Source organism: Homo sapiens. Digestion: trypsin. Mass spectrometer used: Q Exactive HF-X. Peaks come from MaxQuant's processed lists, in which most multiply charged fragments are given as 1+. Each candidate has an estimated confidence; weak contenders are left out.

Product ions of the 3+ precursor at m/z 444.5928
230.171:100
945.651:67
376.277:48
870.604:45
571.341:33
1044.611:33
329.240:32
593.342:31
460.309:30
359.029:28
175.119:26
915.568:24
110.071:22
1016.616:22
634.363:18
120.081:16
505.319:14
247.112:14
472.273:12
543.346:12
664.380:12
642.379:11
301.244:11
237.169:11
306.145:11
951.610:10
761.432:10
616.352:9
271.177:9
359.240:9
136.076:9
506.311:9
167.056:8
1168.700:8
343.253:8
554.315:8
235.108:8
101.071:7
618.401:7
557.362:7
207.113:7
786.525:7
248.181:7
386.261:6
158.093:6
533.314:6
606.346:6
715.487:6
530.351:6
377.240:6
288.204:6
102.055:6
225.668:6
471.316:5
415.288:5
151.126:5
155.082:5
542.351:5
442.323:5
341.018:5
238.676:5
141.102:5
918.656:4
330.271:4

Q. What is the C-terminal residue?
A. Arginine (R).

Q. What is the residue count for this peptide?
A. 10 residues.

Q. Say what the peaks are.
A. 175.119 is y1 +R; 288.204 is y2 +I; 359.240 is y3 +A; 506.311 is y4 +F; 593.342 is y5 +S; 664.380 is y6 +A; 761.432 is y7 +P; 329.240 is b1 +(tmt)-V; 571.341 is b3 +NQ; 158.093 is y1-NH3; 271.177 is y2-NH3; 554.315 is b3-NH3; 301.244 is a1; 415.288 is a2; 543.346 is a3; 306.145 is internal ASF; 101.071 is immonium Q; 120.081 is immonium F; 230.171 is intact tag

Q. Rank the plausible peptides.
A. (tmt)-VNQPASFAIR (0.99)

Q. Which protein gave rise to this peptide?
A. Filamin-B (FLNB, O75369), residues 2302 to 2311.

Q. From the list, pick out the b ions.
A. b1 and b3.

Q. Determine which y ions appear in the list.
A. y1, y2, y3, y4, y5, y6 and y7.